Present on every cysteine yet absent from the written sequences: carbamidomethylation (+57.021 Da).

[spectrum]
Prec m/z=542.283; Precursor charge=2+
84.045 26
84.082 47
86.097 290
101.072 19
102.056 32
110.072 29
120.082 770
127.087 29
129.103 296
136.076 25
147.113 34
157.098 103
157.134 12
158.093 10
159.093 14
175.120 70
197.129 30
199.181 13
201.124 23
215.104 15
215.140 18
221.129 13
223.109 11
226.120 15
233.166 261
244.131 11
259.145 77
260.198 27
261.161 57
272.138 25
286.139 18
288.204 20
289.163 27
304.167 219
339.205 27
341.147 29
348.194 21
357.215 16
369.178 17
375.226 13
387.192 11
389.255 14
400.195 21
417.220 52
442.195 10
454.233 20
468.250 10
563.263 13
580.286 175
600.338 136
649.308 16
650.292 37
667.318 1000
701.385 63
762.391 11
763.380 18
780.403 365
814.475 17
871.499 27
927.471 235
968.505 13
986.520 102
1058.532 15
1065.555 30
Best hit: GVFISYQNR [99%]
Modifications: none
Intensity explained: 80%
Cleavages seen: 7 of 8
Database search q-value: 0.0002
Neutral mass: 1082.551 Da
Fragment annotation: 667.32 is y5, 120.08 is immonium F, 780.40 is y6, 129.10 is a2, 86.10 is immonium L/I, 233.17 is int(FI-CO), 927.47 is y7, 304.17 is b3, 580.29 is y4, 157.10 is b2, 175.12 is y1, 261.16 is int(FI), 417.22 is y3, 650.29 is y5-NH3, 289.16 is y2, 84.05 is immonium Q-NH3, 136.08 is immonium Y, 272.14 is y2-NH3, 201.12 is int(IS), 348.19 is int(FIS), 400.20 is y3-NH3, 101.07 is immonium Q, 763.38 is y6-NH3, 649.31 is y5-H2O, 563.26 is y4-NH3, 762.39 is y6-H2O, 158.09 is y1-NH3

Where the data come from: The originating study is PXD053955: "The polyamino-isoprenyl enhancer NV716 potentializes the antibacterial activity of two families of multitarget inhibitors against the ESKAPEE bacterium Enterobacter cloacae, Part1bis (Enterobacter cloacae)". Origin (species): Enterobacter cloacae. Sample details: strain: ATCC 23355; material: cell lysate; extract: streptavidin enrichment of click-labelled proteins. The peptides come from proteins digested with trypsin. The instrument used was Q Exactive Plus. Fragments with a clear isotope pattern were recalculated as singly charged ions.